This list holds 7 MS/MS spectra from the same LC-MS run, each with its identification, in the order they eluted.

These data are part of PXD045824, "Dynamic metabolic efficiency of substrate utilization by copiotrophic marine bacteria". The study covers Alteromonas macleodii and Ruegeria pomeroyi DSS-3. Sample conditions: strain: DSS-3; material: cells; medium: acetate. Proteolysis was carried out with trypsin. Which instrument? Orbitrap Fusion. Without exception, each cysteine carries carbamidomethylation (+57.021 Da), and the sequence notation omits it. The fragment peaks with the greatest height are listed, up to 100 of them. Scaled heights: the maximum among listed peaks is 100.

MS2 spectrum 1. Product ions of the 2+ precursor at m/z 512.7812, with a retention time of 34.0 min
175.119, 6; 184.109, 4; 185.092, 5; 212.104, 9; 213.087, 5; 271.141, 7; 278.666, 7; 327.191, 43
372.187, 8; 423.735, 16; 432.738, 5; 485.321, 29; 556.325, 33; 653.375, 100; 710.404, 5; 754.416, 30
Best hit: AAQTPPGGAVR (prob. 90%)
What each peak is:
175.119  y1
556.325  y6
278.666  y6^2
653.375  y7
327.191  y7^2
754.416  y8
271.141  b3
372.187  b4
432.738  y9-18^2
212.104  int(PGG)

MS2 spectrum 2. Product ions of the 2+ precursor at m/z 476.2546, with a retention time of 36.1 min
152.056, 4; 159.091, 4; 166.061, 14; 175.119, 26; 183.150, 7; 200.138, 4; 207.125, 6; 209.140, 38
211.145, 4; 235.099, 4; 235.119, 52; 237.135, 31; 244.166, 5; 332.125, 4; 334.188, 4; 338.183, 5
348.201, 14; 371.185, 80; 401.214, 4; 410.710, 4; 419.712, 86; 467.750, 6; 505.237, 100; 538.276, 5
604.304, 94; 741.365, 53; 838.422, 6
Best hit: IPHVSGGER (prob. 99%)
What each peak is:
175.119  y1
505.237  y5
604.304  y6
741.365  y7
371.185  y7^2
838.422  y8
419.712  y8^2
211.145  b2
348.201  b3
410.710  y8-18^2
183.150  a2
207.125  int(PH-28)
209.140  int(HV-28)
235.119  int(PH)
237.135  int(HV)
334.188  int(PHV)

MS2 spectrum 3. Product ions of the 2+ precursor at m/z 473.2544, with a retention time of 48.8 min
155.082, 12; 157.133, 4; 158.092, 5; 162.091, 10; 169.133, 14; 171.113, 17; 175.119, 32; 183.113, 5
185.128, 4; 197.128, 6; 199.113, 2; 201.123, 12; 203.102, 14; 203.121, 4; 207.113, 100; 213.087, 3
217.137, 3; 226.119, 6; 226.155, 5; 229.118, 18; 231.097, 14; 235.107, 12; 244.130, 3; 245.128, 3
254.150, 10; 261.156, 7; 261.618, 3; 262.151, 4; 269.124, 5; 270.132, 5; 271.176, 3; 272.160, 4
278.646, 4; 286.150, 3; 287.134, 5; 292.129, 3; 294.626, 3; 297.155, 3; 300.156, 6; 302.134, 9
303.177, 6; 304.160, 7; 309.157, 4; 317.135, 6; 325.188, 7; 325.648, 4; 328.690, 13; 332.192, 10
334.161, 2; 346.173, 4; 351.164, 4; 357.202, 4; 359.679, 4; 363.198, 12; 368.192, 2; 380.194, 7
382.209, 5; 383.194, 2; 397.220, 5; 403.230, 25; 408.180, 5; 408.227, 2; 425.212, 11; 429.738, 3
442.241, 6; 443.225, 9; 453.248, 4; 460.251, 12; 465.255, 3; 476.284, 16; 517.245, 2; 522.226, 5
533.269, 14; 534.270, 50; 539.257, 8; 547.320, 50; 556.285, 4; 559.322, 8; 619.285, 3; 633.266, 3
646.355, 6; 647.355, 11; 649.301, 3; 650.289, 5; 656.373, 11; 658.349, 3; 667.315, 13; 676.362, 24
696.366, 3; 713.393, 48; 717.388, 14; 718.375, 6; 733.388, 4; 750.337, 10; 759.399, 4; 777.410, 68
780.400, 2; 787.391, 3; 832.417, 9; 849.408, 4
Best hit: LDALTEQR (prob. 90%)
What each peak is:
175.119  y1
303.177  y2
533.269  y4
646.355  y5
717.388  y6
832.417  y7
229.118  b2
300.156  b3
158.092  y1-17
286.150  y2-17
201.123  a2
272.160  a3
Likely interfering peptide: SFGPVQANK, 2+, precursor 474.25. Ions: b2 235.107, y2 261.156, b3 292.129, y3 332.192, y4 460.251, y5 559.322, y6 656.373, y7 713.393

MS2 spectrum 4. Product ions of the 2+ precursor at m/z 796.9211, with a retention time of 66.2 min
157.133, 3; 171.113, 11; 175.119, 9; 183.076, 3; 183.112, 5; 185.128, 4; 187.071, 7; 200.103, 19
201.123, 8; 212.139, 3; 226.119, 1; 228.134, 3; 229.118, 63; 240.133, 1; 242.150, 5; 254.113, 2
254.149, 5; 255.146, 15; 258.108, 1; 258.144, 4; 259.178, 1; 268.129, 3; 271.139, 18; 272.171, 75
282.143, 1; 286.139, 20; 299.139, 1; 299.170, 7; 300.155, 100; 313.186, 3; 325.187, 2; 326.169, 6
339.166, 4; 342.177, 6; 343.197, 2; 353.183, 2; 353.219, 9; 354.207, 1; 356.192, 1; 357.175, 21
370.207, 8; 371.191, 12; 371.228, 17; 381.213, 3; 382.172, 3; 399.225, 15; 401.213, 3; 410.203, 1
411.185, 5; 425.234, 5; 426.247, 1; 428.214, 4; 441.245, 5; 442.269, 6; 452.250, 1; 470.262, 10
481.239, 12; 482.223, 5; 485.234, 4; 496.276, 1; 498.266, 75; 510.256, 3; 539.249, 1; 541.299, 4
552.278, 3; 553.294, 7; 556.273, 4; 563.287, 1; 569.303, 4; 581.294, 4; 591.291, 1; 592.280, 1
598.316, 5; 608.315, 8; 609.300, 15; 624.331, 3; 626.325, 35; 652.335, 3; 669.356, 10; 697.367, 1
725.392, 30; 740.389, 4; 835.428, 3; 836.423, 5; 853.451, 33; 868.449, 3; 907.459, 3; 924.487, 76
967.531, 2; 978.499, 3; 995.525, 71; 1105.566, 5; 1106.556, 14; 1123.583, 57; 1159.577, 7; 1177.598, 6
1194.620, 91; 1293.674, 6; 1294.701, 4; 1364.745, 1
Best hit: LDAVAQAAQVQPEPR (prob. 99%)
What each peak is:
175.119  y1
272.171  y2
401.213  y3
498.266  y4
626.325  y5
725.392  y6
853.451  y7
924.487  y8
995.525  y9
1123.583  y10
1194.620  y11
229.118  b2
300.155  b3
399.225  b4
470.262  b5
598.316  b6
669.356  b7
740.389  b8
868.449  b9
255.146  y2-17
481.239  y4-17
608.315  y5-18
609.300  y5-17
836.423  y7-17
907.459  y8-17
978.499  y9-17
1105.566  y10-18
1106.556  y10-17
553.294  y10-18^2
1177.598  y11-17
282.143  b3-18
381.213  b4-18
452.250  b5-18
581.294  b6-17
652.335  b7-17
201.123  a2
371.228  a4
171.113  int(AV)
187.071  int(DA)
200.103  int(AQ)
226.119  int(QP)
228.134  int(QV)
242.150  int(AVA)
271.139  int(AQA)
286.139  int(DAV)
299.170  int(VAQ)
325.187  int(VQP)
342.177  int(AQAA)
356.192  int(QVQ)
357.175  int(DAVA)
370.207  int(AVAQ)

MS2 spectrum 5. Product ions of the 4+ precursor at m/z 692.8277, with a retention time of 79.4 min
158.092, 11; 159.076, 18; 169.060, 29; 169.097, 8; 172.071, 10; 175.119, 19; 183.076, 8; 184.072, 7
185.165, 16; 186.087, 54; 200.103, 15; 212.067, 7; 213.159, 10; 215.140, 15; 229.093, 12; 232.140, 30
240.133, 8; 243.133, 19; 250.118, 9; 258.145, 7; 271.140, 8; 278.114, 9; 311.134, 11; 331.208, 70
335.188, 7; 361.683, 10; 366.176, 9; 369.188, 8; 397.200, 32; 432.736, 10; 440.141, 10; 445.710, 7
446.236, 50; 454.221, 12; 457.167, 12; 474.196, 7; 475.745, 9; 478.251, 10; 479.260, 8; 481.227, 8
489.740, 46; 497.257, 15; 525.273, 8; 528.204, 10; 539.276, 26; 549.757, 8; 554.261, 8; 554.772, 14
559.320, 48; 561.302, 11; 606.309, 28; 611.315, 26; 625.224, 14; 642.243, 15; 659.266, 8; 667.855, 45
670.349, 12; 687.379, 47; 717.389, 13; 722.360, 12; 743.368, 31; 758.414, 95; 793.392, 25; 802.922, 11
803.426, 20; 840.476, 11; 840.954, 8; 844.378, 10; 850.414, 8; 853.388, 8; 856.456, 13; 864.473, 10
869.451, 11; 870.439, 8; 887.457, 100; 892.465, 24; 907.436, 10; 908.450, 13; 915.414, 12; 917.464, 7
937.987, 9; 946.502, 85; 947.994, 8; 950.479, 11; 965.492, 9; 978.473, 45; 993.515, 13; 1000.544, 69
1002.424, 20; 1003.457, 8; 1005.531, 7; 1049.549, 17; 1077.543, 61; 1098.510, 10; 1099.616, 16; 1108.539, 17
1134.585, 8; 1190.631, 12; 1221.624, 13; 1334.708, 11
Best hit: TGSNNANYNNNGNVLLDHLHGATTEK (prob. 99%)
What each peak is:
478.251  y4
606.309  y6
743.368  y7
856.456  y8
993.515  y9
497.257  y9^2
1108.539  y10
554.772  y10^2
1221.624  y11
611.315  y11^2
1334.708  y12
667.855  y12^2
717.389  y13^2
802.922  y15^2
159.076  b2
474.196  b5
258.145  y2-18
908.450  y17-17^2
457.167  b5-17
528.204  b6-17
642.243  b7-17
803.426  y15^2 M+1
Likely interfering peptide: ANPDRPAQGAVIEAQLDVGR, 3+, precursor 693.03. Ions: y1 175.119, b2 186.087, y2 232.140, y3 331.208, y4 446.236, y5 559.320, y6 687.379, b7 722.360, y7 758.414, b8 850.414, y8 887.457, b9 907.436, b10 978.473, y9 1000.544, b11 1077.543, y10 1099.616, b12 1190.631

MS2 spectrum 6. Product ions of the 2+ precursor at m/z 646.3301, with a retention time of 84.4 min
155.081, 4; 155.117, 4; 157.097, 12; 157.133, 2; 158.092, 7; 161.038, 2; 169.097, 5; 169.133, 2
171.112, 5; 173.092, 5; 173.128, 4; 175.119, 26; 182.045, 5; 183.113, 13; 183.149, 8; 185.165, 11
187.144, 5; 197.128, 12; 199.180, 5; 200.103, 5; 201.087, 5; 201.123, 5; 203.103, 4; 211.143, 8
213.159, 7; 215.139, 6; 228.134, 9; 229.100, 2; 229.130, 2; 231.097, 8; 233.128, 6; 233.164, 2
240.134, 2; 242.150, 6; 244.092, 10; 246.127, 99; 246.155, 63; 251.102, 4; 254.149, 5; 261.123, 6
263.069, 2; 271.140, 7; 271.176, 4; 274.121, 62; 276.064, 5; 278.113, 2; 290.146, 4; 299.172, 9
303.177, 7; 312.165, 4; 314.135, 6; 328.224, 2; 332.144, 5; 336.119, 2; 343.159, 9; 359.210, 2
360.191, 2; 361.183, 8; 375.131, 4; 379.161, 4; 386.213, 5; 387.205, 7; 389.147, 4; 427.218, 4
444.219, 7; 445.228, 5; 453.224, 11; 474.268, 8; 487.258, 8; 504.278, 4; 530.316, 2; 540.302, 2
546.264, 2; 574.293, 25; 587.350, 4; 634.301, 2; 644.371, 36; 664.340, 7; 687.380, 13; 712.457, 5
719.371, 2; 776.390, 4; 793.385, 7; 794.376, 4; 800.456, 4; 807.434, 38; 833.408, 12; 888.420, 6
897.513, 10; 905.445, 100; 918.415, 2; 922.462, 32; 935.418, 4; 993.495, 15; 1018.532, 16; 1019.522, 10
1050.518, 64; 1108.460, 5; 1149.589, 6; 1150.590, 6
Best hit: AAVGADYGLLDAR (prob. 90%)
What each peak is:
175.119  y1
246.155  y2
361.183  y3
474.268  y4
587.350  y5
644.371  y6
807.434  y7
922.462  y8
993.495  y9
1050.518  y10
1149.589  y11
242.150  b3
299.172  b4
158.092  y1-17
229.130  y2-17
453.224  y8-17^2
271.176  a4
157.097  int(VG)
171.112  int(AV)
228.134  int(AVG)
244.092  int(GAD)
336.119  int(DYG)
343.159  int(VGAD)
1150.590  y11 M+1
Likely interfering peptide: CIIPYVNEGAR, 2+, precursor 646.33. Ions: b2 274.121, y3 303.177, b3 387.205, y5 546.264, y8 905.445, y9 1018.532

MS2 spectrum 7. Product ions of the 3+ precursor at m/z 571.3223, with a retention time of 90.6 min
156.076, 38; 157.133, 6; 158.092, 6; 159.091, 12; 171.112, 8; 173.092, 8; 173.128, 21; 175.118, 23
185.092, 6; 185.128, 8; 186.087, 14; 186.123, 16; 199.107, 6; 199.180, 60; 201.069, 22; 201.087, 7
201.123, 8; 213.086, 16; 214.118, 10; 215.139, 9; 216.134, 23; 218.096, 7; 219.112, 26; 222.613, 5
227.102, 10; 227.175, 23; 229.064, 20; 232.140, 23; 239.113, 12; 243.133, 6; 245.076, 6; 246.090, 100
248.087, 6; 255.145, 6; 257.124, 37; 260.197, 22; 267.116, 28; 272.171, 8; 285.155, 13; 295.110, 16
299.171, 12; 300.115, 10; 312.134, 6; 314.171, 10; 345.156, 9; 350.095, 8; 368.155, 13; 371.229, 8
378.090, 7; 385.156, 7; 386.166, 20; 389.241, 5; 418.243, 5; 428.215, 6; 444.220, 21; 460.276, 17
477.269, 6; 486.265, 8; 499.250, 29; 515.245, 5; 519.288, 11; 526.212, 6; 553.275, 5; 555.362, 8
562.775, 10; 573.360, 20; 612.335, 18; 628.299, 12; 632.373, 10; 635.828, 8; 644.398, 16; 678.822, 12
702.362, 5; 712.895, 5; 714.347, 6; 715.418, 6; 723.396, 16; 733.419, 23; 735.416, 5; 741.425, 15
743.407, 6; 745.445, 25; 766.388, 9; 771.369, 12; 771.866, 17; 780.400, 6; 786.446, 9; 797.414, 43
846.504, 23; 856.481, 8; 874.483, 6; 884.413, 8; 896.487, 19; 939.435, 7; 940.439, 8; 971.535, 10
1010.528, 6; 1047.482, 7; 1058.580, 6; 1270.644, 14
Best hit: LLSKPDSPETALAELK (prob. 99%)
What each peak is:
260.197  y2
389.241  y3
460.276  y4
573.360  y5
644.398  y6
745.445  y7
874.483  y8
971.535  y9
486.265  y9^2
1058.580  y10
1270.644  y12
635.828  y12^2
743.407  y14^2
227.175  b2
741.425  b7
371.229  y3-18
856.481  y8-18
477.269  y9-18^2
723.396  b7-18
199.180  a2
314.171  int(LAE)
428.215  int(SKPD)
526.212  int(PDSPE)